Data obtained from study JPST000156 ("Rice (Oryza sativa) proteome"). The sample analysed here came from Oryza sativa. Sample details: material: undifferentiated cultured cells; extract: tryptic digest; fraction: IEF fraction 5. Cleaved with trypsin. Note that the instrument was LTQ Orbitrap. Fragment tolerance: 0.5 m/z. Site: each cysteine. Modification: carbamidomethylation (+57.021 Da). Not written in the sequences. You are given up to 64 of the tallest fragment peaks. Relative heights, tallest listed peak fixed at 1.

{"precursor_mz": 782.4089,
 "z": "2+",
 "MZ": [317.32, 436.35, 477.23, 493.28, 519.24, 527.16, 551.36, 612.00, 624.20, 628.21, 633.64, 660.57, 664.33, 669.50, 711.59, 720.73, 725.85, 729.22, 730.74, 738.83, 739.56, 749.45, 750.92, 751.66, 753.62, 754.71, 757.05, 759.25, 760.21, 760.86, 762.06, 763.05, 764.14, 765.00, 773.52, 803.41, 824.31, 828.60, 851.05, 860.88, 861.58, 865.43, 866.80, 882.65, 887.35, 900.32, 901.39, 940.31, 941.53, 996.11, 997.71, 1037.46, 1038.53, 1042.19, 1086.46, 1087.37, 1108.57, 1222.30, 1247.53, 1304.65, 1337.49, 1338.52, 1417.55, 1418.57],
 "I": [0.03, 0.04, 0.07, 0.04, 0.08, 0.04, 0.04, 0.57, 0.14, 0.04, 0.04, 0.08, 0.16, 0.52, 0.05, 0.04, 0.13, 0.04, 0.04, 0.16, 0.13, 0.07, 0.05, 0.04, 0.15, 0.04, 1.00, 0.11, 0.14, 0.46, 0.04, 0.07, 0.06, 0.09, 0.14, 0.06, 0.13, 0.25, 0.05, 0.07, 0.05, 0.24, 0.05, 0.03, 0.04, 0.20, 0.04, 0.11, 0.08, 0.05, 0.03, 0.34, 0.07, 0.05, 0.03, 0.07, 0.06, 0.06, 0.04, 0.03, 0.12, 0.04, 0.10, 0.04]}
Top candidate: LLDGGAHIYFCGLK
Confidence in the match: 99%
Molecular formula: C72H110N18O19S
Calculated monoisotopic mass: 1562.7915 Da
Matched intensity: 43%
Cleavages seen: 10 of 13
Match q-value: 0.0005
Stretches of unproven order: I8-Y9, G12-L13
Identified fragments: 477.23 (y4) | 519.24 (y8(2+)) | 527.16 (b6) | 612.00 (y11(2+)) | 624.20 (y5) | 664.33 (b7) | 669.50 (y12(2+)) | 725.85 (y13(2+)) | 759.25 (b8-H2O) | 773.52 (prec-H2O(2+)) | 900.32 (y7) | 901.39 (y7 M+1) | 940.31 (b9) | 1037.46 (y8) | 1038.53 (y8 M+1) | 1087.37 (b10) | 1108.57 (y9) | 1247.53 (b11) | 1337.49 (y12) | 1338.52 (y12 M+1) | 1417.55 (b13) | 1418.57 (b13 M+1)